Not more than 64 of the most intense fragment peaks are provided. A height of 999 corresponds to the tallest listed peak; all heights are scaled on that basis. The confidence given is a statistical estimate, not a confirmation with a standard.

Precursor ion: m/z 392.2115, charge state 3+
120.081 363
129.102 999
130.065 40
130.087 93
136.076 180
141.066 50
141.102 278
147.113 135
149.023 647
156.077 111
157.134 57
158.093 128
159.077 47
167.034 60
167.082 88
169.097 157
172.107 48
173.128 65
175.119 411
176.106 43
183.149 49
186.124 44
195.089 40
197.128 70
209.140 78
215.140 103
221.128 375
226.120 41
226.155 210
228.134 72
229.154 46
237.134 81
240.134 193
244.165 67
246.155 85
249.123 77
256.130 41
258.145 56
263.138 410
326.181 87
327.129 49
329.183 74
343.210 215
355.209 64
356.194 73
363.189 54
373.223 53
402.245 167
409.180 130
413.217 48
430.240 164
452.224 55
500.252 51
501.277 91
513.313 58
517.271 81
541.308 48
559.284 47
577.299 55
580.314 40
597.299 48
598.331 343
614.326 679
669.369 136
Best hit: TFEKAPASPAR
Probability correct: 99%
Mods: none
Elemental formula: C52H83N15O16
Calculated mass: 1173.6142 Da
Share of listed intensity explained: 33%
Bonds covered: 8 of 10
Neutral mass: 1173.613 Da
Residues the ladder does not order: T1-F2, E3-K4
Peak identities:
- 175.119: y1+
- 246.155: y2+
- 343.210: y3+
- 172.107: y3++
- 430.240: y4+
- 501.277: y5+
- 598.331: y6+
- 669.369: y7+
- 249.123: b2+
- 577.299: b5+
- 158.093: y1-NH3+
- 326.181: y3-NH3+
- 413.217: y4-NH3+
- 580.314: y6-H2O+
- 559.284: b5-H2O+
- 221.128: a2+
- 240.134: internal-APA
- 256.130: internal-PAS
- 329.183: internal-EKA
- 120.081: immonium F

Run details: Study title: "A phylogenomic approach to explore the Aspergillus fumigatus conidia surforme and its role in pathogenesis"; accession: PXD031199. Conditions of this sample: material: conidial surface peptides (trypsin shaving); medium: potato dextrose agar. Proteolytic enzyme: trypsin. The measurements were made on Q Exactive HF.